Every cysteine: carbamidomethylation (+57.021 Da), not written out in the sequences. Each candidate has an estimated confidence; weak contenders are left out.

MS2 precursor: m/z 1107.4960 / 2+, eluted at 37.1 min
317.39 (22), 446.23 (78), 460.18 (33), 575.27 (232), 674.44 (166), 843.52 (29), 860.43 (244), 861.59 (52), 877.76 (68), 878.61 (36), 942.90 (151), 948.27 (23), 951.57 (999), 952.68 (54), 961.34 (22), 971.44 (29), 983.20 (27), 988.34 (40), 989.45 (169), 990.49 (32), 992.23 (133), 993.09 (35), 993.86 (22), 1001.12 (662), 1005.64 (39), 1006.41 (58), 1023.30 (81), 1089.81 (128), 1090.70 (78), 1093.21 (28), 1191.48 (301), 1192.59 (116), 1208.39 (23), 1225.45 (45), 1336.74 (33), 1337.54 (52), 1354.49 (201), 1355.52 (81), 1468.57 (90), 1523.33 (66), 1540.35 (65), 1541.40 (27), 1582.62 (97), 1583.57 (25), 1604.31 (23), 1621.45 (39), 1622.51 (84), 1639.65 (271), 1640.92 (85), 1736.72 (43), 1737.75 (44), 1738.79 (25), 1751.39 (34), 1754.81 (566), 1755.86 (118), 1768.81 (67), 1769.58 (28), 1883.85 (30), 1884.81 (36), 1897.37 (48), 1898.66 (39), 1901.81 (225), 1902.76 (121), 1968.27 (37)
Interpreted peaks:
446.23  y4
674.44  y6
989.45  y8
1191.48  y10
1468.57  y12
1582.62  y13
1754.81  y15
877.76  y15++
1901.81  y16
951.57  y16++
1001.12  y17++
460.18  b4
1023.30  b9
1225.45  b11
1768.81  b15
971.44  y8-H2O
1736.72  y15-H2O
1883.85  y16-H2O
1006.41  b9-NH3
1208.39  b11-NH3
575.27  y5 or b5
860.43  y7 or b8
1354.49  b12 or y11
1622.51  b14-NH3 or y14-NH3
1639.65  y14 or b14
990.49  y8 M+1
1192.59  y10 M+1
1583.57  y13 M+1
1755.86  y15 M+1
1902.76  y16 M+1
Possible sequences:
* NVVFN[Deamidated]GNNYSDEWVEEAAR (confidence 0.55)
* NVVFNGN[Deamidated]NYSDEWVEEAAR (confidence 0.30)

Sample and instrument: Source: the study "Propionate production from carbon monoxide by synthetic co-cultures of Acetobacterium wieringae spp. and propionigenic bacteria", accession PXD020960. The study covers Acetobacterium wieringae and Anaerotignum neopropionicum DSM 3847. Recorded for this sample: strain: Acetobacterium wieringae strain JM + Anaerotignum neopropionicum DSM 3847; material: cell pellet; treatment: carbon monoxide with 20 mM acetate; medium: basal medium with 1 mM formate, 0.1 g/L yeast extract, 20 mM acetate, CO/N2/CO2 (50:30:20) headspace; time: day 4; extract: SDS lysate, in-gel trypsin digest; fraction: gel slice 1. The protein sample was treated with trypsin for digestion. Instrument: LTQ Orbitrap, CID. Fragment masses are of low resolution, good to about 0.5 m/z.